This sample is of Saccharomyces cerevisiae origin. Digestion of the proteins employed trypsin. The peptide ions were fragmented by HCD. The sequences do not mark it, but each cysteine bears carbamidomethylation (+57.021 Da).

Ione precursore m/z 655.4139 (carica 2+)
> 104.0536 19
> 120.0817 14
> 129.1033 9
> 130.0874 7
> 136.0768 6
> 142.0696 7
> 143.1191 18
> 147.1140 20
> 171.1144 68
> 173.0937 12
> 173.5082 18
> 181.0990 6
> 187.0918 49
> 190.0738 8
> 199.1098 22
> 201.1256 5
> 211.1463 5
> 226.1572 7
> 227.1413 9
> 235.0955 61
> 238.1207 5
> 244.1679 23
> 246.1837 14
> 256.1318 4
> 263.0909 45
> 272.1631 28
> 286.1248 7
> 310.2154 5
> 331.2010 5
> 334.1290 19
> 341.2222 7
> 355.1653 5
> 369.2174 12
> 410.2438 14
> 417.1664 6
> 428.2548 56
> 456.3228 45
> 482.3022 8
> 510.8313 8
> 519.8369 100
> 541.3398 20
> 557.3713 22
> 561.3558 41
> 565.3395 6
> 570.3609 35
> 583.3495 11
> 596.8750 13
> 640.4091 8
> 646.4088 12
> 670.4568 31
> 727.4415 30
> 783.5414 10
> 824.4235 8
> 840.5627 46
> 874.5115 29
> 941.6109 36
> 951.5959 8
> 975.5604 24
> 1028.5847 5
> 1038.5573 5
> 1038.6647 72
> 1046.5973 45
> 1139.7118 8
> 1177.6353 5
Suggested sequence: VATPTGLLTPIVK - secure
Modified residues: none | Chemical formula: C61H108N14O17 | Theoretical neutral mass: 1308.8017 Da | Error: +8.8 ppm | Share of listed intensity explained: 58% | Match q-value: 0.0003 | Protein: Dihydrolipoyllysine-residue acetyltransferase component of pyruvate dehydrogenase complex, mitochondrial (LAT1, P12695) | Position in protein: 348-360 | Neutral mass: 1308.813 Da | Peptide ends: one end was not made by the enzyme
Explained peaks:
147.1140	y1
246.1837	y2
456.3228	y4
557.3713	y5
670.4568	y6
783.5414	y7
840.5627	y8
941.6109	y9
1038.6647	y10
519.8369	y10++
1139.7118	y11
570.3609	y11++
171.1144	b2
272.1631	b3
369.2174	b4
129.1033	y1-H2O
130.0874	y1-NH3
510.8313	y10-H2O++
561.3558	y11-H2O++
596.8750	y12-H2O++
143.1191	a2
244.1679	a3
341.2222	a4
646.4088	p-H2O++
173.0937	int. AT
181.0990	int. TP-H2O
199.1098	int. TP
211.1463	int. PI
238.1207	int. PTG-H2O
256.1318	int. PTG
310.2154	int. PIV
482.3022	int. PTGLL
583.3495	int. PTGLLT